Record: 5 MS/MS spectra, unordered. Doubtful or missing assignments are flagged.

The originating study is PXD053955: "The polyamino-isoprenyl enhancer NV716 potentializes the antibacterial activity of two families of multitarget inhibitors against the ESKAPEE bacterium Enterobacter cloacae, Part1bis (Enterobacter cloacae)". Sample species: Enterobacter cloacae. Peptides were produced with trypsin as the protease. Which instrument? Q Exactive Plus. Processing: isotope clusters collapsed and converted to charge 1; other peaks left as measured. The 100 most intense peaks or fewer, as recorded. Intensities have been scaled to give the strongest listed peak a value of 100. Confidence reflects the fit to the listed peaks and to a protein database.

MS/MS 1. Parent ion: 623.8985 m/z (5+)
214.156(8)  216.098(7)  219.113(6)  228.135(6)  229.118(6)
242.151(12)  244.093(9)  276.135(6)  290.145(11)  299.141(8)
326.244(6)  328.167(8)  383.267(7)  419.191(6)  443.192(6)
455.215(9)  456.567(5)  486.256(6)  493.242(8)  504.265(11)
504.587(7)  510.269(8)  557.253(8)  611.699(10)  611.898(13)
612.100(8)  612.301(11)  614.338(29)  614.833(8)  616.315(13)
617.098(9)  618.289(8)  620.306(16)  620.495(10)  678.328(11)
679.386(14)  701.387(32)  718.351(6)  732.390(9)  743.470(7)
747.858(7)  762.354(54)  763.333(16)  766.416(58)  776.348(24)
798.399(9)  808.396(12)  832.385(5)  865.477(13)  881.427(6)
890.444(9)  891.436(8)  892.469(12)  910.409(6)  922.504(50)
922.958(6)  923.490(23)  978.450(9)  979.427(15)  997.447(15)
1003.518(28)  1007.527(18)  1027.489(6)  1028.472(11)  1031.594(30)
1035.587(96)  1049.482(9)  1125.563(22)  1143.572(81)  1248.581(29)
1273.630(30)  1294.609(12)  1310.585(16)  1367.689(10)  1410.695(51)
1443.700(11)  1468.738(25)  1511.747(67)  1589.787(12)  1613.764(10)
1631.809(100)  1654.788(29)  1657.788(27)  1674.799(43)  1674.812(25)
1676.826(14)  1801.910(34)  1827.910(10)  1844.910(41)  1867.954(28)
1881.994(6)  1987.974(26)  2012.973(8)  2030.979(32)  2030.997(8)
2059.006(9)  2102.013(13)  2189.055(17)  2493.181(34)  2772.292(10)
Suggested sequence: no peptide assigned
Precursor neutral mass: 3114.456 Da

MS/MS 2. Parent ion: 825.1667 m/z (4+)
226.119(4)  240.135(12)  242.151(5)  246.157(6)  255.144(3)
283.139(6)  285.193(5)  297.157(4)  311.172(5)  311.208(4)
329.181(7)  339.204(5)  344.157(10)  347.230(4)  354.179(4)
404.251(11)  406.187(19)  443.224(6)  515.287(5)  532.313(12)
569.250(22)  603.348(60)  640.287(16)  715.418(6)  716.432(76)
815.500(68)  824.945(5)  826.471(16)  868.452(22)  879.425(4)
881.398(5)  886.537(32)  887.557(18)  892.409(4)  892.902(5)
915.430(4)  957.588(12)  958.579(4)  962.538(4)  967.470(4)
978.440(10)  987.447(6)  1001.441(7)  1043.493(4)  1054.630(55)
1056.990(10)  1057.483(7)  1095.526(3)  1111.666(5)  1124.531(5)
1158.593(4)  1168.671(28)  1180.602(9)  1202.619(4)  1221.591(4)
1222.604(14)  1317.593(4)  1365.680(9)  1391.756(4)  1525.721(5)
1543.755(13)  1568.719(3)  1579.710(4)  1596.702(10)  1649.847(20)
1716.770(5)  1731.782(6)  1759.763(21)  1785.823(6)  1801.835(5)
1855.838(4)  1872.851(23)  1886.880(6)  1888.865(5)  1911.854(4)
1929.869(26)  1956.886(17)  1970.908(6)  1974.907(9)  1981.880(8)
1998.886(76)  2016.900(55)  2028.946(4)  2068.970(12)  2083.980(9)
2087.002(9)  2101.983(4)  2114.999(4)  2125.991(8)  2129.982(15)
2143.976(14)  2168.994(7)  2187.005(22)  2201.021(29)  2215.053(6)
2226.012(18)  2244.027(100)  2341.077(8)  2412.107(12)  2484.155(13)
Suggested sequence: SQQVTDAC(cam)HK(carb)HGGFYLGSIGGPAAVLAQGSIK (prob. 0.85)
Matched intensity: 62% | Precursor neutral mass: 3296.638 Da | Order not fixed by the main ion series: S1-Q3, T5-F14, S30-K32
Matched peaks: 226.119 [int. GPA]; 240.135 [int. PAA]; 242.151 [int. AAV]; 283.139 [int. GGPA]; 297.157 [int. GPAA]; 311.172 [int. QVT-H2O]; 329.181 [int. QVT]; 339.204 [int. PAAV]; 344.157 [b3]; 347.230 [y3]; 404.251 [y4]; 443.224 [b4]; 515.287 [y5-NH3]; 532.313 [y5]; 603.348 [y6]; 716.432 [y7]; 815.500 [y8]; 886.537 [y9]; 1054.630 [y11]; 1056.990 [b19-NH3++]; 1057.483 [b19-NH3++ 13C]; 1168.671 [y13]; 1596.702 [b14]; 1759.763 [b15]; 1855.838 [b16-NH3]; 1872.851 [b16]; 1911.854 [b17-H2O]; 1929.869 [b17]; 1998.886 [b18-H2O]; 2016.900 [b18]; 2101.983 [a19]; 2129.982 [b19]; 2168.994 [b20-H2O]; 2187.005 [b20]; 2226.012 [b21-H2O]; 2244.027 [b21]; 2341.077 [b22]; 2412.107 [b23]

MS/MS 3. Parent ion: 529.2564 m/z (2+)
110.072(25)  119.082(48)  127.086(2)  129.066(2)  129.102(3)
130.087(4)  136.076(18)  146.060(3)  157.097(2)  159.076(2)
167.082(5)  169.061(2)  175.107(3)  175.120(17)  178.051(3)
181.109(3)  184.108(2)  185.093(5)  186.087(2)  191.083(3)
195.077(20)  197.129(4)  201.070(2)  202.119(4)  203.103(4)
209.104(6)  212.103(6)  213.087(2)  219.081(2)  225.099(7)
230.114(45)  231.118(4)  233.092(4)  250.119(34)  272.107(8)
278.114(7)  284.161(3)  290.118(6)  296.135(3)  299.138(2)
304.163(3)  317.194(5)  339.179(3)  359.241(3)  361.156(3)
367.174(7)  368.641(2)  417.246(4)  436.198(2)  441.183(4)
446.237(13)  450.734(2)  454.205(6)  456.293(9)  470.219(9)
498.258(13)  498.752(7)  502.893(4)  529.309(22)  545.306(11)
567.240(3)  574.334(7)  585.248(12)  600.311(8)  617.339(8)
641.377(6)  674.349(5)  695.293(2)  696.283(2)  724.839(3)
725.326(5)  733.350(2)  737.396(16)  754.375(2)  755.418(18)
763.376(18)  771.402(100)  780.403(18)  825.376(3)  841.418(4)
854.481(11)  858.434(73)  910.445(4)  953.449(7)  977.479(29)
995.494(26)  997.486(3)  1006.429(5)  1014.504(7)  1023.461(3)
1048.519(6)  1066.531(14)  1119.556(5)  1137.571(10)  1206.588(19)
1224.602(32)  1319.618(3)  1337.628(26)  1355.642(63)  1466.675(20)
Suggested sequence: NYYK(carb)EAAR (prob. 0.40)
Precursor neutral mass: 1056.498 Da
Matched peaks: 136.076 [immonium Y]; 175.120 [y1]; 250.119 [a2]; 278.114 [b2]; 317.194 [y3]; 441.183 [b3]; 446.237 [y4]; 600.311 [y5-NH3]; 617.339 [y5]; 763.376 [y6-NH3]; 780.403 [y6]

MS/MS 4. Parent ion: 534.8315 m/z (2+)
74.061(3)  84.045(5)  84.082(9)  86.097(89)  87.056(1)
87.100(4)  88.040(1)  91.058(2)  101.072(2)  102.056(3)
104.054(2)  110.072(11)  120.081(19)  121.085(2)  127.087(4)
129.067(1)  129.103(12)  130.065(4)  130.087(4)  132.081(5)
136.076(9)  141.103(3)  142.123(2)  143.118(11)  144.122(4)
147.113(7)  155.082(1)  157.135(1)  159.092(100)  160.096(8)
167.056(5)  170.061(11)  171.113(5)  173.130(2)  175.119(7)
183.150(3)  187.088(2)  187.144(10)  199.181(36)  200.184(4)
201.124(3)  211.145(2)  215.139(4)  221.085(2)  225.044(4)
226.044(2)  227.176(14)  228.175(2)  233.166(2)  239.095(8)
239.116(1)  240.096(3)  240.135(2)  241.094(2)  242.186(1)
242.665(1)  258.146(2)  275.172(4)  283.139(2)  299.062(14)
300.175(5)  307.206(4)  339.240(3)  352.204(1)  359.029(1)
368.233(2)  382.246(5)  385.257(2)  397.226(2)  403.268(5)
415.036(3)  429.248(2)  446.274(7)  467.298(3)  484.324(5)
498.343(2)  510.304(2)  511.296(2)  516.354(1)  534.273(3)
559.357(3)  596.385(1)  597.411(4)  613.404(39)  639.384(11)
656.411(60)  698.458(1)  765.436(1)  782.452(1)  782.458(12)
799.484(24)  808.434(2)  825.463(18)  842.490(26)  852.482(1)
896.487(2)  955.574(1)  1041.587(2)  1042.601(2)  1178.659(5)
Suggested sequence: LLWPIK(carb)QK (prob. 0.90)
Matched intensity: 58% | Precursor neutral mass: 1067.648 Da | Order not fixed by the main ion series: none
Matched peaks: 84.045 [immonium Q-NH3]; 84.082 [immonium K-NH3]; 86.097 [immonium L/I]; 87.100 [immonium L/I 13C]; 101.072 [immonium Q]; 129.103 [y1-H2O]; 130.087 [y1-NH3]; 147.113 [y1]; 159.092 [immonium W]; 160.096 [immonium W 13C]; 183.150 [int. PI-CO]; 199.181 [a2]; 200.184 [a2 13C]; 211.145 [int. PI]; 227.176 [b2]; 258.146 [y2-NH3]; 275.172 [y2]; 382.246 [int. PIK(carb)]; 385.257 [a3]; 397.226 [int. LWP]; 429.248 [y3-NH3]; 446.274 [y3]; 510.304 [b4]; 559.357 [y4]; 639.384 [y5-NH3]; 656.411 [y5]; 825.463 [y6-NH3]; 842.490 [y6]; 955.574 [y7]

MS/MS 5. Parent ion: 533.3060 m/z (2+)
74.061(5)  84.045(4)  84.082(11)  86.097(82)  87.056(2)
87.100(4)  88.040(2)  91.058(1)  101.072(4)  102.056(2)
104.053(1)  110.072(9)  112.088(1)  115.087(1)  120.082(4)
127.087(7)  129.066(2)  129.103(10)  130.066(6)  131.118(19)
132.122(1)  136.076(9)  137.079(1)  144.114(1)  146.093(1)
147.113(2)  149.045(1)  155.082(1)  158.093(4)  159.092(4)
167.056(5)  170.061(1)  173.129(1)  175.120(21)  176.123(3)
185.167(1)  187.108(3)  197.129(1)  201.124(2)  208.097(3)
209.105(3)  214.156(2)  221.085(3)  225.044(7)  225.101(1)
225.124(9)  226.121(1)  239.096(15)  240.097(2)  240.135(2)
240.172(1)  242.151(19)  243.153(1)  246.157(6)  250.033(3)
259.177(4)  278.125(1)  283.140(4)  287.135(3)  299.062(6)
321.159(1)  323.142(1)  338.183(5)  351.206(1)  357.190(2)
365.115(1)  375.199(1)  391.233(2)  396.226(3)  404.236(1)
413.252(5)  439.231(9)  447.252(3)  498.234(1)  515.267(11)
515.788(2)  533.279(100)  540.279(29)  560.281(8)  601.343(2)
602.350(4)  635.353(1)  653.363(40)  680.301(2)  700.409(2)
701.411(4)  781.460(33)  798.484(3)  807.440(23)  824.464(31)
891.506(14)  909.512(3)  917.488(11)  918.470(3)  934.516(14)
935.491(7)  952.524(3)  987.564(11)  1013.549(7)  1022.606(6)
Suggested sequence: IQK(carb)LTTYR (prob. 0.90)
Matched intensity: 45% | Precursor neutral mass: 1064.597 Da | Order not fixed by the main ion series: none
Matched peaks: 74.061 [immonium T]; 84.045 [immonium Q-NH3]; 86.097 [immonium L/I]; 87.100 [immonium L/I 13C]; 101.072 [immonium Q]; 112.088 [immonium R-NH3]; 136.076 [immonium Y]; 137.079 [immonium Y 13C]; 158.093 [y1-NH3]; 175.120 [y1]; 176.123 [y1 13C]; 214.156 [a2]; 225.124 [b2-NH3]; 242.151 [b2]; 243.153 [b2 13C]; 321.159 [y2-NH3]; 338.183 [y2]; 396.226 [b3-NH3]; 413.252 [b3]; 439.231 [y3]; 540.279 [y4]; 635.353 [y5-H2O]; 653.363 [y5]; 807.440 [y6-NH3]; 824.464 [y6]; 934.516 [y7-H2O]; 935.491 [y7-NH3]; 952.524 [y7]